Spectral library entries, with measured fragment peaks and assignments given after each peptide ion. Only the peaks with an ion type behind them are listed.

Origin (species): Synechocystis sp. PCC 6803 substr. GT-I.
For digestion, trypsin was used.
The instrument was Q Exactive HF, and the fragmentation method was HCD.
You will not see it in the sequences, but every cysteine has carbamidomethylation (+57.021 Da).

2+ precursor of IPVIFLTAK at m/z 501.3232
[
mz: 70.066, height: 68, ion: Imm-P
mz: 72.081, height: 10, ion: Imm-V
mz: 84.081, height: 3, ion: Imm-K-NH3
mz: 86.097, height: 100, ion: Imm-L/I
mz: 120.081, height: 7, ion: Imm-F
mz: 129.102, height: 8, ion: y1-H2O
mz: 130.086, height: 5, ion: y1-NH3
mz: 147.113, height: 10, ion: y1
mz: 169.134, height: 57, ion: internal PV-CO
mz: 183.149, height: 15, ion: a2
mz: 185.165, height: 4, ion: internal VI-CO
mz: 197.129, height: 49, ion: internal PV
mz: 201.124, height: 14, ion: y2-NH3
mz: 211.144, height: 17, ion: b2
mz: 213.160, height: 3, ion: internal VI
mz: 218.150, height: 6, ion: y2
mz: 261.160, height: 4, ion: internal IF
mz: 282.217, height: 1, ion: a3
mz: 301.187, height: 1, ion: y3-H2O
mz: 310.212, height: 14, ion: b3
mz: 319.197, height: 11, ion: y3
mz: 360.228, height: 2, ion: internal VIF
mz: 432.281, height: 8, ion: y4
mz: 435.776, height: 2, ion: y8-H2O 2+
mz: 444.781, height: 84, ion: y8 2+
mz: 457.281, height: 6, ion: internal PVIF
mz: 570.365, height: 3, ion: b5
mz: 579.350, height: 26, ion: y5
mz: 671.413, height: 3, ion: internal PVIFLT
mz: 692.434, height: 63, ion: y6
mz: 791.503, height: 29, ion: y7
mz: 888.555, height: 11, ion: y8
]
ID confidence: almost certain

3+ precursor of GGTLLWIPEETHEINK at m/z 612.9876
[
mz: 129.102, height: 7, ion: y1-H2O
mz: 147.113, height: 5, ion: y1
mz: 159.092, height: 13, ion: Imm-W
mz: 198.088, height: 15, ion: b3-H2O
mz: 216.098, height: 25, ion: b3
mz: 261.156, height: 9, ion: y2
mz: 311.171, height: 22, ion: b4-H2O
mz: 329.182, height: 17, ion: b4
mz: 413.255, height: 7, ion: internal LLW
mz: 414.272, height: 8, ion: a5
mz: 424.255, height: 12, ion: b5-H2O
mz: 442.266, height: 6, ion: b5
mz: 539.761, height: 6, ion: y9-H2O 2+
mz: 540.260, height: 6, ion: y9-H2O 2+ isotope
mz: 548.767, height: 100, ion: y9 2+
mz: 605.309, height: 15, ion: y10 2+
mz: 610.333, height: 6, ion: b6-H2O
mz: 640.342, height: 5, ion: y5
mz: 723.294, height: 12, ion: internal PEETHE
mz: 741.387, height: 5, ion: y6
mz: 870.428, height: 14, ion: y7
mz: 999.478, height: 8, ion: y8
mz: 1078.518, height: 5, ion: y9-H2O
mz: 1096.527, height: 92, ion: y9
mz: 1209.610, height: 7, ion: y10
]
ID confidence: almost certain